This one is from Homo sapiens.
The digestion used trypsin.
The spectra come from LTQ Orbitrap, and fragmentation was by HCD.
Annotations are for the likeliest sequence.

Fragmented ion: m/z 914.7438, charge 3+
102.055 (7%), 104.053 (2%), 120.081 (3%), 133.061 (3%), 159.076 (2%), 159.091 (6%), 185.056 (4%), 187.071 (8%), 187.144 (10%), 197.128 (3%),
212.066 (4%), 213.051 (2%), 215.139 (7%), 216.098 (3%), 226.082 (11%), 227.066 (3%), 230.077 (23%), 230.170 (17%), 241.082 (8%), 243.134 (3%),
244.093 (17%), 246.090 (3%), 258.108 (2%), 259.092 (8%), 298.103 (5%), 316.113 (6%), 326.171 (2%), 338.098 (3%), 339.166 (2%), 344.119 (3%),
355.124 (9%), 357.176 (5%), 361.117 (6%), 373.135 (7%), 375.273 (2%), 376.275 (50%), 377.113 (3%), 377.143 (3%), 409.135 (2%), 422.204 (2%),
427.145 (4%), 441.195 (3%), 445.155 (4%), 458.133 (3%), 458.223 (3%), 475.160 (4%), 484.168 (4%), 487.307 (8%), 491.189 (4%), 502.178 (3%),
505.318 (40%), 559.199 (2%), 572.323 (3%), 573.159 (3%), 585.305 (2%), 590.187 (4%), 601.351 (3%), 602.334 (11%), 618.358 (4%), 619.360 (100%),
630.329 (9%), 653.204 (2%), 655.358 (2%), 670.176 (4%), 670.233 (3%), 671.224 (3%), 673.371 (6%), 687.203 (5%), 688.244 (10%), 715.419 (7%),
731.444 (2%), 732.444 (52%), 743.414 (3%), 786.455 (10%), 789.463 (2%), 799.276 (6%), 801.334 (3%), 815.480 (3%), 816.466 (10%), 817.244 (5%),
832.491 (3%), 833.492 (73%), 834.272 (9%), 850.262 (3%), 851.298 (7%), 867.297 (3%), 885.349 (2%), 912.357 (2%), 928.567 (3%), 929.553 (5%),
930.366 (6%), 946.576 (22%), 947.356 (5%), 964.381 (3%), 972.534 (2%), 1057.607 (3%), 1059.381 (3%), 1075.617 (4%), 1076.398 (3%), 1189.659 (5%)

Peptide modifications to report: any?
Yes, report oxidation on M3 and a TMT 6/10/11-plex tag on K21.

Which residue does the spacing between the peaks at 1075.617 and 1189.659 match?
They sit 114.042 apart, and that matches asparagine (N) (residue mass 114.043).

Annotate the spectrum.
376.28 [y1 +K(+229.16)], 505.32 [y2 +E], 619.36 [y3 +N], 732.44 [y4 +L], 833.49 [y5 +T], 946.58 [y6 +L], 1075.62 [y7 +E], 1189.66 [y8 +N], 230.08 [b2 +DN], 377.11 [b3 +M(+15.99)], 867.30 [b7], 487.31 [y2-H2O], 601.35 [y3-H2O], 602.33 [y3-NH3], 715.42 [y4-NH3], 815.48 [y5-H2O], 816.47 [y5-NH3], 928.57 [y6-H2O], 929.55 [y6-NH3], 1057.61 [y7-H2O], 212.07 [b2-H2O], 213.05 [b2-NH3], 850.26 [b7-NH3], 159.08 [internal EG-CO], 187.07 [internal EG], 187.14 [internal LT-CO], 197.13 [internal LT-H2O], 215.14 [internal LT], 216.10 [internal EN-CO], 226.08 [internal EN-H2O], 241.08 [internal EE-H2O], 243.13 [internal LE], 244.09 [internal EN], 259.09 [internal EE], 298.10 [internal EGE-H2O], 316.11 [internal EGE], 339.17 [internal NEL-H2O], 344.12 [internal NDN], 355.12 [internal EEN-H2O], 357.18 [internal NEL], 373.14 [internal EEN], 377.14 [internal DNF], 445.16 [internal EGEE], 458.22 [internal NELT], 491.19 [internal NDNF], 502.18 [internal EEEN], 102.06 [imm(E)], 104.05 [imm(M)], 120.08 [imm(F)], 230.17 [intact tag]

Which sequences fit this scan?
1) DNM(+15.99)NDNFLEGEEENELTLNEK(+229.16): 99%

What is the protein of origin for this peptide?
Secretogranin-1 (CHGB, P05060), residues 540 to 560.

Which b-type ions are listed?
b2, b3 and b7.

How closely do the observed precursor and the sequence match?
The error is -3.0 ppm relative to the theoretical m/z of 914.7465.

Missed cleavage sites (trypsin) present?
No, none.